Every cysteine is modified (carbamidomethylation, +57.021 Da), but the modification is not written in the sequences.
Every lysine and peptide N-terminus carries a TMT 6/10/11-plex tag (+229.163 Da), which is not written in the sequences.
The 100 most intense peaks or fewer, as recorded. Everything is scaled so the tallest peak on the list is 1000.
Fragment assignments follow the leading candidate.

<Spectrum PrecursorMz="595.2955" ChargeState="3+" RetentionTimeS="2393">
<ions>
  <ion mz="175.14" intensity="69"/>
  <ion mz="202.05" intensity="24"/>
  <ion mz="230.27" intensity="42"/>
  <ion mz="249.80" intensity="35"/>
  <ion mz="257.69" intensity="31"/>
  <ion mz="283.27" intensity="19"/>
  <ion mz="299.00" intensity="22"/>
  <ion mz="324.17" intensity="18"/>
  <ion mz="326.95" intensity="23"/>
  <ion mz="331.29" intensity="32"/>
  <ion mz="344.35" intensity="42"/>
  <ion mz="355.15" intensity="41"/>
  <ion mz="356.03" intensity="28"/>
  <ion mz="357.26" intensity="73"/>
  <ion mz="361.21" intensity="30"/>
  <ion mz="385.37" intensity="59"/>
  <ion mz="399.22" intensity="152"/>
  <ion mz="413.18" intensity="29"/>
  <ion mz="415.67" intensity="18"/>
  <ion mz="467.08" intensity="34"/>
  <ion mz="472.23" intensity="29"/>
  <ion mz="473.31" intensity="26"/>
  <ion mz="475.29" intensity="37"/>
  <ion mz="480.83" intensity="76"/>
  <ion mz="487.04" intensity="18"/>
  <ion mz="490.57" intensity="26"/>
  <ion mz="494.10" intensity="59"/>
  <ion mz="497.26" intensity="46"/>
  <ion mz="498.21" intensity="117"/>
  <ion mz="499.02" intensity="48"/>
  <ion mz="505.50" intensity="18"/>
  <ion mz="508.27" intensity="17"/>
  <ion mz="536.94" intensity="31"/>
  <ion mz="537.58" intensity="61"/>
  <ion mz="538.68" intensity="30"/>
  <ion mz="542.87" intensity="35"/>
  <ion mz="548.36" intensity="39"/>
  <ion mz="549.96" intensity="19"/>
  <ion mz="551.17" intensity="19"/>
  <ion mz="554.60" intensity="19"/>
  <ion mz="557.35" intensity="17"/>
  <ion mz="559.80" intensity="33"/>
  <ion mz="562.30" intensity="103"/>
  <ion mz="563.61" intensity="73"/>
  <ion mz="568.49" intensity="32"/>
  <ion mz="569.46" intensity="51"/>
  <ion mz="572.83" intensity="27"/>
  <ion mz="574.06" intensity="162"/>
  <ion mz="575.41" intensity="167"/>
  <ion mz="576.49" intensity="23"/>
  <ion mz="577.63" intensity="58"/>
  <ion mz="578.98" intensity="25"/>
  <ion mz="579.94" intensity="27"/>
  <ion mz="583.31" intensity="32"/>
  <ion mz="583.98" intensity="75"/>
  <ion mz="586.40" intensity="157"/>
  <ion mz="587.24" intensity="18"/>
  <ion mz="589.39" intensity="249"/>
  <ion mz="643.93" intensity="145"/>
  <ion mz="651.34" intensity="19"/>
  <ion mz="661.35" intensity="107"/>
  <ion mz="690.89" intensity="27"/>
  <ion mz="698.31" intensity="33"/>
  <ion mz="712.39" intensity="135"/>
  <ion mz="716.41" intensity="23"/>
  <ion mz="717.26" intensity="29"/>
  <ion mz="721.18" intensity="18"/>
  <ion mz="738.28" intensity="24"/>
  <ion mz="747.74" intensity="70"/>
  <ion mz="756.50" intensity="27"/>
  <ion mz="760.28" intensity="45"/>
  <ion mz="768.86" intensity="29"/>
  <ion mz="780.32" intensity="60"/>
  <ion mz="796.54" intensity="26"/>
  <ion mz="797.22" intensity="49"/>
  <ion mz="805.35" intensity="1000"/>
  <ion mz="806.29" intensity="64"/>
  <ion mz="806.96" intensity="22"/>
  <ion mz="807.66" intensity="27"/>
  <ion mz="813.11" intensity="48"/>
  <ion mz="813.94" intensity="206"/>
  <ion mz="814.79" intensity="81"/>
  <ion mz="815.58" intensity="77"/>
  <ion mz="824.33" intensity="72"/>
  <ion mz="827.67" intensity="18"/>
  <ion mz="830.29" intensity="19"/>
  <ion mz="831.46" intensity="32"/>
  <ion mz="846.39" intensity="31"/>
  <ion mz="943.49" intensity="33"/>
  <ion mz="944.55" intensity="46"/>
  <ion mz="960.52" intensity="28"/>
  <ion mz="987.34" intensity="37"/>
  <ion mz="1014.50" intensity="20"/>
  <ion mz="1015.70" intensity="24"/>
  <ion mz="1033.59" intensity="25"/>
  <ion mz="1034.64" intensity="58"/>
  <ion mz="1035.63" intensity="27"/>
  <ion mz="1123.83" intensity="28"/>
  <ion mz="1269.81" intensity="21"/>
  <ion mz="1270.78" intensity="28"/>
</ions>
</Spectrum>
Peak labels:
175.14  y1 +R
361.21  y3 +AD
498.21  y4 +H
661.35  y5 +Y
824.33  y6 +Y
987.34  y7 +Y
399.22  b5++
960.52  b6 +Y
562.30  b7++ +Y
643.93  b8++ +Y
712.39  b9++ +H
805.35  b11++ +AD
589.39  prec-H2O+++
499.02  y4 iso1
Best candidate: RQPGEYYYHADR
Probability correct: 0.99
PTMs: only the fixed ones | Molecular formula: C77[13C]4H115N22[15N]O23 | Calculated mass: 1782.8641 Da | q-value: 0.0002 | Protein match: Hemolysin-iii channel protein (PAPYR_116, A0ABQ8UYP5) | Protein positions: 53-64

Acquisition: Sample source (organism): Paratrimastix pyriformis. Enzyme used for proteolysis: trypsin. Measured on Orbitrap Fusion (CID). The fragment scans are low resolution (about ±0.5 m/z).